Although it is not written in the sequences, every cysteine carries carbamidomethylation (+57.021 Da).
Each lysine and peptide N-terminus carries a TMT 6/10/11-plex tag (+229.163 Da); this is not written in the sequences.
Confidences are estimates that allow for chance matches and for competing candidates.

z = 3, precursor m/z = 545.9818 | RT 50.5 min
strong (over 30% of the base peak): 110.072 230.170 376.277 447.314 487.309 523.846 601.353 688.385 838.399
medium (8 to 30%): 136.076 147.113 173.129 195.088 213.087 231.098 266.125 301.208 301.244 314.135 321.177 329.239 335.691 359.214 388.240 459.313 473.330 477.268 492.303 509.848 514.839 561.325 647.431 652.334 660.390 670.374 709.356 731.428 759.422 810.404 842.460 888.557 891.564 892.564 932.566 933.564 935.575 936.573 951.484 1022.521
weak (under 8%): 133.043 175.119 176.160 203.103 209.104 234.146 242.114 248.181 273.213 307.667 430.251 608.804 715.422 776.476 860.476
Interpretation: ASVNSATETVAK
Conf.: very high
PTMs: only the fixed ones; Formula: C64[13C]8H124N16[15N]2O24; Monoisotopic mass: 1634.9245 Da; Precursor error: -0.6 ppm; Matched intensity: 42%; Bond coverage: 10 of 11; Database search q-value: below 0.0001; From protein: DnaJ homolog subfamily B member 9 (Dmel\CG7133, Q9VNW1); Species: Drosophila melanogaster; Measured neutral mass: 1634.924 Da
Fragment matches:
| m/z | ion |
|---|---|
| 376.277 | y1 |
| 447.314 | y2 |
| 647.431 | y4 |
| 776.476 | y5 |
| 301.208 | b1 |
| 388.240 | b2 |
| 487.309 | b3 |
| 601.353 | b4 |
| 688.385 | b5 |
| 759.422 | b6 |
| 860.476 | b7 |
| 670.374 | b5-H2O |
| 842.460 | b7-H2O |
| 273.213 | a1 |
| 459.313 | a3 |
| 660.390 | a5 |
| 731.428 | a6 |
| 230.170 | intact tag |

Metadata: The biological source of the sample is Drosophila melanogaster. The sample: extract: iPOND streptavidin pull-down of EdU-labelled nascent chromatin; multiplexed conditions: EdU pulse and thymidine chase replicates. Cleaved with trypsin. Fragmentation technique: HCD.